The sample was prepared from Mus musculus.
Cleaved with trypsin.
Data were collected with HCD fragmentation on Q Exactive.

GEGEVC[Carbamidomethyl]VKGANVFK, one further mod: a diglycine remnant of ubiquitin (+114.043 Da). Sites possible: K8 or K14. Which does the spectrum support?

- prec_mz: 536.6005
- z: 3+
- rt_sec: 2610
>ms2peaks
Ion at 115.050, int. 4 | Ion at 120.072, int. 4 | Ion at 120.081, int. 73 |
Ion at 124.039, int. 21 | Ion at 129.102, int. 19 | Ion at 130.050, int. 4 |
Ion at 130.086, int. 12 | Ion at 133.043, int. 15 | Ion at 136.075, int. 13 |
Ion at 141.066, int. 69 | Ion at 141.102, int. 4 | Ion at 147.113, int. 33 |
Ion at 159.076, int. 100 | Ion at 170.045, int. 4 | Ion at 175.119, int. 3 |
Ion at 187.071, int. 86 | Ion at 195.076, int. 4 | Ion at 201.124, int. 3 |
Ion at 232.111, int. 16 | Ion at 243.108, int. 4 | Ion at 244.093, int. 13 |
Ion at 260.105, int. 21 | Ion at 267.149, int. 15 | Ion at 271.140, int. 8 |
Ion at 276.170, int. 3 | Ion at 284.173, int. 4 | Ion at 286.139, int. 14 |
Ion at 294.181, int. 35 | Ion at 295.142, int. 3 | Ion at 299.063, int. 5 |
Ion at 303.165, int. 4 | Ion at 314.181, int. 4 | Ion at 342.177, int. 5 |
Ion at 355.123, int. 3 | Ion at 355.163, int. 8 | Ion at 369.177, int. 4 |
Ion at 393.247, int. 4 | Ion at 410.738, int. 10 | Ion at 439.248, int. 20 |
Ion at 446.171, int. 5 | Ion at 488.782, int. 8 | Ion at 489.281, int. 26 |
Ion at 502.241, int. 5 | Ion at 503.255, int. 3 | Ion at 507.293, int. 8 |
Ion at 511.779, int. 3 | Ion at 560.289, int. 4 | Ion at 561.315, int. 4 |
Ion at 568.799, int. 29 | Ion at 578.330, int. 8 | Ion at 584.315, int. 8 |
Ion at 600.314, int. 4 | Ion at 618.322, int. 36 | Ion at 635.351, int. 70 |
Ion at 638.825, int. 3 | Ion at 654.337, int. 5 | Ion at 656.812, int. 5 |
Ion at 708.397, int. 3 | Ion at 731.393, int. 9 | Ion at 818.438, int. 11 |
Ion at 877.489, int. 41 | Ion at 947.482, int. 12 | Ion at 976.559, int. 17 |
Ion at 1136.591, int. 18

GEGEVC[Carbamidomethyl]VK[GG]GANVFK, with K8 as the site. K8 fits y1 at 147.113, y2 at 294.181 and y6 at 635.351; the alternative, K14, fails to.

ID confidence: high
Fragment matches: {"Imm-F": 120.08, "y1-H2O": 129.10, "y1-NH3": 130.09, "Imm-C(cam)": 133.04, "y1": 147.11, "a2": 159.08, "b2": 187.07, "int VC[Carbamidomethyl]-CO": 232.11, "int GAN": 243.11, "b3": 244.09, "int VC[Carbamidomethyl]": 260.11, "y2-H2O": 276.17, "int GEV": 286.14, "y2": 294.18, "int GANV": 342.18, "b4-H2O": 355.12, "y3": 393.25, "y7²⁺": 439.25, "int GEVC[Carbamidomethyl]": 446.17, "y8²⁺": 488.78, "y4-H2O": 489.28, "int C[Carbamidomethyl]VK[GG]": 502.24, "y4": 507.29, "y9-NH3²⁺": 560.29, "y9²⁺": 568.80, "y5": 578.33, "y6": 635.35, "y7": 877.49, "y8": 976.56, "y9": 1136.59}